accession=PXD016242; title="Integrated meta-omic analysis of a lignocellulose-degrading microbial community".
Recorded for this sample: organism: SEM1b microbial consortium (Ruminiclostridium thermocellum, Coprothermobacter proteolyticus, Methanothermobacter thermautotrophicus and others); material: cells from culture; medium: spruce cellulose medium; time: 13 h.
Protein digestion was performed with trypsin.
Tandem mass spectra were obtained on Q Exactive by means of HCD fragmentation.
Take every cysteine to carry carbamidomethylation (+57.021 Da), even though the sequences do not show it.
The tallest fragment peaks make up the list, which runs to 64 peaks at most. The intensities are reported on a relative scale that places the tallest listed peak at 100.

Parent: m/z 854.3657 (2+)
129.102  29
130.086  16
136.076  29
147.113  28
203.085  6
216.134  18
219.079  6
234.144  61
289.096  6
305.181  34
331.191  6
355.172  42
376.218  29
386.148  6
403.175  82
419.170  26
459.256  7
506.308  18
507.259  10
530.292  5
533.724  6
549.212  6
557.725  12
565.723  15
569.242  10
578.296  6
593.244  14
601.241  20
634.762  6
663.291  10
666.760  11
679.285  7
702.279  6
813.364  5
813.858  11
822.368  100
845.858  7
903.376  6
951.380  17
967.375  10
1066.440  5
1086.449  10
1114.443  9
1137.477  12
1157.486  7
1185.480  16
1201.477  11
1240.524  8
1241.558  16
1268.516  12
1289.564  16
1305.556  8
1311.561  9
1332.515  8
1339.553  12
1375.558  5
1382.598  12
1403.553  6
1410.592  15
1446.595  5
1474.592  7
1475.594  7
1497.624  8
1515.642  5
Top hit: RMDPYCQYAM[Oxidation]AASK 65%; alternatively RM[Oxidation]DPYCQYAMAASK 30%
Source protein: 3-oxoacyl-[acyl-carrier-protein] synthase 2 (Cthe_0932, A3DDY7)
Position in protein: 69-82
Species: Acetivibrio thermocellus
Peak assignments under the best match: y1-H2O = 129.102, y1-NH3 = 130.086, imm. Y = 136.076, y1 = 147.113, y2-H2O = 216.134, int(AM[Oxidation]) = 219.079, y2 = 234.144, int(CQ) = 289.096, y3 = 305.181, y4 = 376.218, b3-NH3 = 386.148, b3 = 403.175, y5-CH4SO = 459.256, y6-CH4SO = 530.292, b8-NH3²⁺ = 549.212, b8²⁺ = 557.725, b9²⁺ = 593.244, b5 = 663.291, b10²⁺ = 666.760, b11²⁺ = 702.279, prec-CH4SO²⁺ = 822.368, prec-NH3²⁺ = 845.858, b7 = 951.380, a8 = 1086.449, b8 = 1114.443, a9 = 1157.486, b9 = 1185.480, y11-CH4SO = 1241.558, b10-CH4SO = 1268.516, y11 = 1305.556, b10 = 1332.515, b11-CH4SO = 1339.553, a11 = 1375.558, b11 = 1403.553, b12-CH4SO = 1410.592, a12 = 1446.595, b12 = 1474.592, b12+i = 1475.594, b13-CH4SO = 1497.624